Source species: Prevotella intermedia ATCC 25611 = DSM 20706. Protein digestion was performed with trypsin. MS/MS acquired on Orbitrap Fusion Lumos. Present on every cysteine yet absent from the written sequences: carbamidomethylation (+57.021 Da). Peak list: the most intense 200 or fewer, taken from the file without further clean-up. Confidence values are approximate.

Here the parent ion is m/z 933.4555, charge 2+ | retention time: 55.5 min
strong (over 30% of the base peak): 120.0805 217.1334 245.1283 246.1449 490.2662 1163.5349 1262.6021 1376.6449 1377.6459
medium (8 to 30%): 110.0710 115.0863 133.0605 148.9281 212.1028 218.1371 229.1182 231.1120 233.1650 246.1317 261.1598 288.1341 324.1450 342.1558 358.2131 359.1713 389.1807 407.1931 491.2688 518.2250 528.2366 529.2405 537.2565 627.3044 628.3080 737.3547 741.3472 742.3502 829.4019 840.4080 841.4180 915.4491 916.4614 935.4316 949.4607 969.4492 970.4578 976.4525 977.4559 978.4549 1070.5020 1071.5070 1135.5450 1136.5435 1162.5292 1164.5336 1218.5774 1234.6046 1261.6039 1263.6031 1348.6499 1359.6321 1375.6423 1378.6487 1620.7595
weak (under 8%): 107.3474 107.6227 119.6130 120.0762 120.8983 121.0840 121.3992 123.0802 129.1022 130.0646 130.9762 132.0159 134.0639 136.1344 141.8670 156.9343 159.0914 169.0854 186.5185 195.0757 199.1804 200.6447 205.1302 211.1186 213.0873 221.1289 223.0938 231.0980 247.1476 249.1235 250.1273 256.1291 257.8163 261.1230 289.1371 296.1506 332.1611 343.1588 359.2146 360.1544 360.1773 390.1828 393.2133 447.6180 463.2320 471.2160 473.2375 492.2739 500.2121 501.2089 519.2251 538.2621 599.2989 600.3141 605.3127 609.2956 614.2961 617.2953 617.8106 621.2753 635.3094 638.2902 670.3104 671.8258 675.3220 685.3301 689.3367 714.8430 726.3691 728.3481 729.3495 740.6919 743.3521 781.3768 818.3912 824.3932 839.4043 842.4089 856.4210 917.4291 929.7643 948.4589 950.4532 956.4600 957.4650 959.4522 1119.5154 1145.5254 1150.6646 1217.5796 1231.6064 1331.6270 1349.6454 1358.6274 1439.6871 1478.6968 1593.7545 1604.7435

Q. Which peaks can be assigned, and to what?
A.
mz,ion
133.0605,y1 +N
246.1449,y2 +I
393.2133,y3 +F
490.2662,y4 +P
1231.6064,y10
407.1931,b4
635.3094,b6 +EV
839.4043,b8 +GF
976.4525,b9 +H
1162.5292,b10 +W
1261.6039,b11 +V
1376.6449,b12 +D
737.3547,b13++ +P
1620.7595,b14 +F
229.1182,y2-NH3
473.2375,y4-NH3
288.1341,b3-H2O
389.1807,b4-H2O
518.2250,b5-H2O
617.2953,b6-H2O
1358.6274,b12-H2O
728.3481,b13-H2O++
948.4589,a9
342.1558,internal-GFH
358.2131,internal-PFI
360.1544,internal-DPF
471.2160,internal-FHW
528.2366,internal-GFHW
110.0710,immonium H
120.0805,immonium F
159.0914,immonium W
121.0840,immonium F M+1
134.0639,y1 M+1
247.1476,y2 M+1
289.1371,b3-H2O M+1
343.1588,internal-GFH M+1
359.2146,internal-PFI M+1
390.1828,b4-H2O M+1
491.2688,y4 M+1
492.2739,y4 M+2
519.2251,b5-H2O M+1
529.2405,internal-GFHW M+1
1359.6321,b12-H2O M+1
1377.6459,b12 M+1
1378.6487,b12 M+2

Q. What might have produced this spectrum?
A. GTFTEVGFHWVDPFIN (90%)

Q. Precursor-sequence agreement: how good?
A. The calculated m/z is 933.4465, so the error is +9.6 ppm.

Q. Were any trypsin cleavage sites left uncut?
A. Count: 0.